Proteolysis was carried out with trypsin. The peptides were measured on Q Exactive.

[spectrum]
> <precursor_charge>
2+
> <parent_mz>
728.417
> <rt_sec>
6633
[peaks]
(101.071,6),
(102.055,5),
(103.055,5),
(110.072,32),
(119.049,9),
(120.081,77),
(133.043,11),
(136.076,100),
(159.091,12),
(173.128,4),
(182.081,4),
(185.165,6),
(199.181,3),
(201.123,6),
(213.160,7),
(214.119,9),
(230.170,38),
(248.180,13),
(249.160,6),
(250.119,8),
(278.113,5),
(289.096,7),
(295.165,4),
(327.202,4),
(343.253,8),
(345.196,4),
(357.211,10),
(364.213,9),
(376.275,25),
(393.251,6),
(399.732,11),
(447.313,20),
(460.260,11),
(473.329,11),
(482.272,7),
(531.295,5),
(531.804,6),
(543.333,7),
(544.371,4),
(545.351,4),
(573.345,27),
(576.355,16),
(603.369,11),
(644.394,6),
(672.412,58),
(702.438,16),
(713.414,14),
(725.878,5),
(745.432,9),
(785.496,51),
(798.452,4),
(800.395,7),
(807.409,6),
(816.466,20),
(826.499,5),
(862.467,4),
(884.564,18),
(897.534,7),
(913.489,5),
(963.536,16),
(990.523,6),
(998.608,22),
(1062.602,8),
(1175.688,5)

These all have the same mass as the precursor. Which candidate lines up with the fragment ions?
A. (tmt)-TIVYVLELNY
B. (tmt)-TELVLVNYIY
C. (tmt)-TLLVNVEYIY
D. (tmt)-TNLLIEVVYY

B, (tmt)-TELVLVNYIY. Matched b and y fragment ions: 1 for A, 8 for B, 4 for C and 1 for D.

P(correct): 0.99
Fragment matches:
136.08,imm(Y)
672.41,b4
785.50,b5
230.17,intact tag
573.35,b3
998.61,b7
884.56,b6
460.26,b2
102.06,imm(E)
545.35,a3
327.20,int LVN
295.17,y2
182.08,y1